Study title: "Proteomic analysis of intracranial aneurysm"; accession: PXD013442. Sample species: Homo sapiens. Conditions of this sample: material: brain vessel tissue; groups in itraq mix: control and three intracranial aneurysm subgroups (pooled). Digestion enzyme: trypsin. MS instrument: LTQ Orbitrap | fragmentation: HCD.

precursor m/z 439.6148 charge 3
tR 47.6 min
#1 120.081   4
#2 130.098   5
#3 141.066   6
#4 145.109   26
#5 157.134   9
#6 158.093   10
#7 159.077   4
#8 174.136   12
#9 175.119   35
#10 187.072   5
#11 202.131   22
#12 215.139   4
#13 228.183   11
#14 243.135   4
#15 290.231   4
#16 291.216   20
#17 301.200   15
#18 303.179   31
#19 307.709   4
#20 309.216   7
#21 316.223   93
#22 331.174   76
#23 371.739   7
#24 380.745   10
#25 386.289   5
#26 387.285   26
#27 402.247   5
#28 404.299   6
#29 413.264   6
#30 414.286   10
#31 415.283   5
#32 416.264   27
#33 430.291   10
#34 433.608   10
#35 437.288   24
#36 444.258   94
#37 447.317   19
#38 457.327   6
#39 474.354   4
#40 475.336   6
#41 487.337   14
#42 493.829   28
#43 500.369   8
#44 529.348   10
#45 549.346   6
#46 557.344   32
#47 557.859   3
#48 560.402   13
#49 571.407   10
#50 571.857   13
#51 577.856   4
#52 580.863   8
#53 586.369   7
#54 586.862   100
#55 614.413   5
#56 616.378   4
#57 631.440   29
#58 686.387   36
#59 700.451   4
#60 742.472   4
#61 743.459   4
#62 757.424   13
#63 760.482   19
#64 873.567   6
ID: [+144.1021]-LWLAELK[+144.1021]R - moderate, 75%
Neutral mass: 1315.823 Da
Identified fragments:
145.109,whole tag
158.093,y1-NH3
175.119,y1
371.739,y5-H2O^2
380.745,y5^2
430.291,y2-NH3
433.608,precursor-H2O^3
437.288,y6^2
447.317,y2
560.402,y3
742.472,y5-H2O
743.459,y5-NH3
760.482,y5
873.567,y6